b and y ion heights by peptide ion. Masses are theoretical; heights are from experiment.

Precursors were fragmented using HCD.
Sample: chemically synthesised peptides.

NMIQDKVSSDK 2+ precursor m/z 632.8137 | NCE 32
147.1128	220	y1
246.0907	999	b2
262.1397	110	y2
349.1718	100	y3
359.1747	420	b3
436.2038	370	y4
453.7300	90	y8++
487.2333	20	b4
510.2720	480	y9++
535.2722	210	y5
575.7922	270	y10++
602.2603	30	b5
663.3672	240	y6
730.3552	20	b6
778.3941	400	y7
829.4236	70	b7
906.4527	729	y8
916.4557	90	b8
1003.4877	20	b9
1019.5367	679	y9
1118.5146	50	b10
1150.5773	20	y10

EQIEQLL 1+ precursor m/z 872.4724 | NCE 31
132.1019	80	y1
245.1860	60	y2
258.1085	999	b2
371.1925	759	b3
373.2445	50	y3
500.2351	180	b4
628.2937	110	b5
741.3777	90	b6

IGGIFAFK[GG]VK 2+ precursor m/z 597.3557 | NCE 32
147.1128	50	y1
171.1128	140	b2
228.1343	460	b3
246.1812	40	y2
341.2183	70	b4
427.2502	50	y6++
483.7922	20	y7++
488.3191	170	y3
540.8137	10	y9++
635.3875	360	y4
706.4246	490	y5
853.4930	999	y6
966.5771	60	y7
1023.5986	140	y8
1080.6200	420	y9

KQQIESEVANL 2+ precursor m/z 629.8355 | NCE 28
132.1019	120	y1
246.1448	659	y2
257.1608	80	b2
317.1819	180	y3
357.6927	20	b6++
385.2194	100	b3
416.2504	40	y4
422.2140	180	b7++
471.7482	260	b8++
498.3035	200	b4
507.2667	150	b9++
564.2882	60	b10++
627.3461	300	b5
632.3250	20	y6
714.3781	90	b6
843.4207	999	b7
942.4891	759	b8
1013.5262	769	b9
1127.5691	130	b10

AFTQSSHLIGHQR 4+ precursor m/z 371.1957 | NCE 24
175.1190	50	y1
219.1128	150	b2
220.6219	50	y3++
249.1326	30	y4++
287.4998	30	y7+++
303.1775	110	y2
305.6746	80	y5++
316.5105	10	y8+++
345.5212	50	y9+++
362.2166	90	y6++
388.2074	40	y10+++
421.8899	240	y11+++
430.7461	230	y7++
440.2365	90	y3
470.9128	30	y12+++
474.2621	130	y8++
497.2579	599	y4
517.7781	999	y9++
521.7695	30	b10++
581.8074	240	y10++
610.3420	460	y5
632.3312	210	y11++
654.3282	30	b12++
723.4260	180	y6
860.4849	20	y7
947.5170	10	y8

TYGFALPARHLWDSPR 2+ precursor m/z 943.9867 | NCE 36
175.1190	200	y1
265.1183	130	b2
272.1717	100	y2
322.1397	220	b3
359.2037	999	y3
469.2082	30	b4
474.2307	30	y4
540.2453	30	b5
617.8256	30	y10++
660.3100	30	y5
674.3677	20	y11++
773.3940	50	y6
893.4628	20	y15++
910.4530	140	y7
977.5203	30	b9
1528.7695	210	b13

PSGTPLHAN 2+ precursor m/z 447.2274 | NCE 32
133.0608	90	y1
185.0921	470	b2
204.0979	170	y2
242.1135	140	b3
341.1568	709	y3
343.1612	240	b4
345.6821	739	b7++
381.2007	210	b8++
440.2140	50	b5
454.2408	50	y4
551.2936	809	y5
553.2980	370	b6
652.3413	90	y6
690.3569	70	b7
709.3628	330	y7
796.3948	999	y8

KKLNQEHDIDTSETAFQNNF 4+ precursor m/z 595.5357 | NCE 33
129.1022	729	b2++
166.0863	999	y1
257.1972	110	b2
280.1292	150	y2
331.8419	20	b8+++
369.5366	20	b9+++
370.2813	60	b3
394.1721	180	y3
407.8789	110	b10+++
439.7458	80	b7++
441.5615	50	b11+++
470.5722	10	b12+++
497.2592	460	b8++
513.5864	20	b13+++
522.2307	90	y4
547.2689	180	b14+++
553.8013	340	b9++
570.9479	10	b15+++
611.3148	759	b10++
619.9708	20	b16+++
661.8386	599	b11++
669.2991	110	y5
700.6713	30	b18+++
705.3546	569	b12++
741.4254	60	b6
769.8759	619	b13++
820.3997	270	b14++
855.9183	310	b15++
878.4843	50	b7
929.4525	100	b16++
993.5112	80	b8
1106.5953	40	b9
1221.6222	30	b10

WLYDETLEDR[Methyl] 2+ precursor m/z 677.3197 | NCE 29
189.1346	80	y1
300.1707	270	b2
304.1616	50	y2
433.2041	60	y3
463.2340	20	b3
527.7380	10	y8++
546.2882	90	y4
578.2609	10	b4
647.3359	160	y5
776.3785	150	y6
891.4054	310	y7
1054.4688	999	y8
1167.5529	170	y9

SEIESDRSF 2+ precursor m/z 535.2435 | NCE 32
166.0863	40	y1
217.0819	729	b2
253.1183	20	y2
330.1660	90	b3
409.2194	90	y3
427.2061	40	y7++
459.2086	20	b4
524.2463	80	y4
611.2784	689	y5
740.3210	999	y6
817.3687	40	b7
853.4050	789	y7
904.4007	10	b8
982.4476	10	y8

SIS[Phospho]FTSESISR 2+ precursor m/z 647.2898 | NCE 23
175.1190	100	y1
201.1234	470	b2
262.1510	150	y2
368.1217	300	b3
375.2350	80	y3
462.2671	180	y4
547.2317	170	y9++
591.3097	210	y5
616.2378	110	b5
678.3417	490	y6
779.3893	699	y7
926.4578	250	y8
1032.4286	40	b9
1093.4562	999	y9

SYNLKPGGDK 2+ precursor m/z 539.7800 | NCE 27
147.1128	136	y1
251.1026	363	b2
365.1456	500	b3
414.7323	726	y8++
473.2354	999	y5
478.2296	182	b4
496.2640	272	y9++
601.3304	500	y6
714.4145	363	y7
828.4574	818	y8
932.4472	91	b9

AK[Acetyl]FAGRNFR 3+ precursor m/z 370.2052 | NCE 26
175.1190	30	y1
242.1499	60	b2
325.1801	30	y5++
360.6986	130	y6++
389.2183	10	b3
434.2328	999	y7++
436.2303	10	y3
519.2856	310	y8++